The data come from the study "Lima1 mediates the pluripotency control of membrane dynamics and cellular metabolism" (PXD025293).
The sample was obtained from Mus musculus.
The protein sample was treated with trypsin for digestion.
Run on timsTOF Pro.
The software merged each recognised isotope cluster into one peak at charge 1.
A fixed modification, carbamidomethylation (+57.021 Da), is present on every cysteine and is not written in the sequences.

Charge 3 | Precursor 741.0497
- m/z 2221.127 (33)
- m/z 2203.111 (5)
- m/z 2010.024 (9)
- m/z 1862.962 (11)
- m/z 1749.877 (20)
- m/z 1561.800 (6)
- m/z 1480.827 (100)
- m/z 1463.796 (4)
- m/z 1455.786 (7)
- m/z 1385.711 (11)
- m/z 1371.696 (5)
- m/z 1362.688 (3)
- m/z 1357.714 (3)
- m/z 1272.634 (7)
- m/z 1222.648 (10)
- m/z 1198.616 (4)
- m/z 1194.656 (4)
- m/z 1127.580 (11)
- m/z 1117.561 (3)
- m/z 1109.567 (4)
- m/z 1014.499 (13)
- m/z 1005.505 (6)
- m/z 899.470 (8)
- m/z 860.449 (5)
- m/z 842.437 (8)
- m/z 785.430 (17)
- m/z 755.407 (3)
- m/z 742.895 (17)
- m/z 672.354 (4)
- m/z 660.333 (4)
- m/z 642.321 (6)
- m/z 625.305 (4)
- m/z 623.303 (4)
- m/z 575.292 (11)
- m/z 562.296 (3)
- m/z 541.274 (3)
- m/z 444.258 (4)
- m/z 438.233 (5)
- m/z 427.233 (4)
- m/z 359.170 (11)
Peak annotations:
438.23 y3
575.29 y4
785.43 y6
899.47 y7
1014.50 y8
1127.58 y9
1198.62 y10
1561.80 y13
1749.88 y15
1862.96 y16
2010.02 y17
359.17 b3
660.33 b6
860.45 b8
1109.57 y9-H2O
541.27 b5-H2O
642.32 b6-H2O
755.41 b7-H2O
842.44 b8-H2O
2221.13 p
Suggested sequence: PNFISTLSYAIDNPLHYQK
Reliability: confident
Next best: nothing close
Modified residues: none
Molecular formula: C103H153N25O30
Theoretical neutral mass: 2220.1215 Da
Precursor mass error: +2.6 ppm
Intensity explained: 48%
Cleavages seen: 12 of 18
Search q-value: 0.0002
Source protein: CCR4-NOT transcription complex subunit 1 (Cnot1, Q6ZQ08)
Residues: 85-103
Observed mass: 2220.127 Da
Residues whose order the peaks leave open: P1-N2, S5-T6, L7-S8, P14-L15, Y17-K19